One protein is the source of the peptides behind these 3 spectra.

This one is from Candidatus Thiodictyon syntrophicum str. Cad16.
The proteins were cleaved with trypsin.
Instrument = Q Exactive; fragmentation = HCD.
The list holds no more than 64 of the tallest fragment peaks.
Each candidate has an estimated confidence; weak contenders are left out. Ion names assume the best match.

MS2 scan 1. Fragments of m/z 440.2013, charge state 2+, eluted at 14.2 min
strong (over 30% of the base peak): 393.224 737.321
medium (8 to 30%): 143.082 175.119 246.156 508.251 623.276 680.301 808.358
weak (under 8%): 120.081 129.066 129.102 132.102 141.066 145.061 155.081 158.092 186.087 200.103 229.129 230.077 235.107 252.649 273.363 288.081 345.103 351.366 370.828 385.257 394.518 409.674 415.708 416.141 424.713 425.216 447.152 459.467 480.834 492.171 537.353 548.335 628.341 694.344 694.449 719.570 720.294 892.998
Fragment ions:
y(1) +R 175.12
y(2) +A 246.16
y(3) +F 393.22
y(4) +D 508.25
y(5) +D 623.28
y(6) +G 680.30
y(7) +G 737.32
y(8) +A 808.36
b(2) +AA 143.08
b(3) +G 200.10
y(1)-NH3 158.09
y(2)-NH3 229.13
y(7)-NH3 720.29
internal AG 129.07
internal AGG 186.09
internal GGD 230.08
internal GDD 288.08
internal GGDD 345.10
imm F 120.08
Putative IDs:
1. AAGGDDFAR	near certain

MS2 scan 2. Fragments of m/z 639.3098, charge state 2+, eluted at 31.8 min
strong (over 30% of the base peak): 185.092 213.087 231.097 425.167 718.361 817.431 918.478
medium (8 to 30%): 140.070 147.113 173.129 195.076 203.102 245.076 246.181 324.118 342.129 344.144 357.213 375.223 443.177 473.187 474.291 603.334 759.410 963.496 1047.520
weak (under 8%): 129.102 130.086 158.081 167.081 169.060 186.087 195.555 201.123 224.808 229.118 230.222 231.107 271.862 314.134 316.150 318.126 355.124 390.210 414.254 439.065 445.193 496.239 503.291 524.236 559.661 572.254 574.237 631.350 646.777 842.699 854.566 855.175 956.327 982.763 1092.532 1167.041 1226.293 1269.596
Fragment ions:
y(1) +K 147.11
y(2) +V 246.18
y(3) +E 375.22
y(4) +V 474.29
y(5) +E 603.33
y(6) +D 718.36
y(7) +V 817.43
y(8) +T 918.48
y(9) +E 1047.52
b(2) +ET 231.10
y(1)-H2O 129.10
y(1)-NH3 130.09
y(3)-H2O 357.21
b(2)-H2O 213.09
b(3)-H2O 342.13
b(4)-H2O 443.18
a(2) 203.10
internal TV-CO 173.13
internal TV 201.12
internal EV 229.12
internal DE 245.08
internal TVD 316.15
internal VDE 344.14
internal ETVD 445.19
internal DEVE 473.19
Putative IDs:
1. ETETVDEVEVK	near certain

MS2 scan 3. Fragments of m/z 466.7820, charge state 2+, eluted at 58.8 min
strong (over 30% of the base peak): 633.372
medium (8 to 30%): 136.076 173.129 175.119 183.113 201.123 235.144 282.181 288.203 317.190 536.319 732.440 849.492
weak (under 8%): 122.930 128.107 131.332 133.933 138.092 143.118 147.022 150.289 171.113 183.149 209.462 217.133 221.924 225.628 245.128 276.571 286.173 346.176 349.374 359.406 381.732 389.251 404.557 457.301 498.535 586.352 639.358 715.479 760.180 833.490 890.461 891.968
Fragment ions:
y(1) +R 175.12
y(2) +I 288.20
y(3) +T 389.25
y(4) +F 536.32
y(5) +P 633.37
y(5)++ 317.19
y(6) +V 732.44
y(7) +T 833.49
b(2) +VT 201.12
b(2)-H2O 183.11
b(3)-H2O 282.18
a(2) 173.13
internal PF-CO 217.13
internal PF 245.13
internal PFT 346.18
Putative IDs:
1. VTVPFTIR	near certain

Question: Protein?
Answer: PTS glucose transporter subunit IIB (THSYN_16770, A0A2K8UA31).

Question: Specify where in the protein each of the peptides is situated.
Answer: VTVPFTIR (170-177), ETETVDEVEVK (491-501), AAGGDDFAR (502-510).

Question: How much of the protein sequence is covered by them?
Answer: Coverage 4% (28/695 residues).